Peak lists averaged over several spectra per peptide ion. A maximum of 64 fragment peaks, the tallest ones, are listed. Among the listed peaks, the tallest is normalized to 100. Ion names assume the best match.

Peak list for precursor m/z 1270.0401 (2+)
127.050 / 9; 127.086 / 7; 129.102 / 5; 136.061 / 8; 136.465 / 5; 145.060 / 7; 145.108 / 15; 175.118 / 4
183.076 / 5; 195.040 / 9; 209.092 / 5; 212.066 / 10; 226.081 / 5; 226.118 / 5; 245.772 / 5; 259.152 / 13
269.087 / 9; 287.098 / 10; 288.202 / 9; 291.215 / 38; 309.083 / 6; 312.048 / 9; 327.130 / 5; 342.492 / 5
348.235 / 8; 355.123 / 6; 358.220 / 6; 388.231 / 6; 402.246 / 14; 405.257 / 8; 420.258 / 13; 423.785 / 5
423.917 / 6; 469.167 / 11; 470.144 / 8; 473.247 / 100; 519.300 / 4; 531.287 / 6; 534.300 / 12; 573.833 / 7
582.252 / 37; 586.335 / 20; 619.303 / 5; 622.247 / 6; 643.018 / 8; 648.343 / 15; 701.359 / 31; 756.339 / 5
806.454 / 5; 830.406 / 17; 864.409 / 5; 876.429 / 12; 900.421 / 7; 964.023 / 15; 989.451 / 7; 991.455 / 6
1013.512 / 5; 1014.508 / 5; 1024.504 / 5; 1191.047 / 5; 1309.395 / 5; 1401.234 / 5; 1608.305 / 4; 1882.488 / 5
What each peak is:
- tag ion, 145.108
- b1+, 259.152
- y1+, 291.215
- b2+, 358.220
- y2-H2O+, 402.246
- y2+, 420.258
- b3+, 473.247
- y3+, 534.300
- b4+, 586.335
- y4+, 648.343
- b5+, 701.359
- b6+, 830.406
- y6+, 876.429
- y7+, 991.455
Top hit: [iTRAQ4plex]-NVDIDEMDNNEDDNNNNEK[iTRAQ4plex]
Assignment confidence: high
Theoretical neutral mass: 2538.0656 Da
Share of listed intensity explained: 47%
Bond coverage: 12 of 18
Order not shown by the fragments: M7-D12

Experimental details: Derived from Plasmodium falciparum. Fragmentation method: HCD.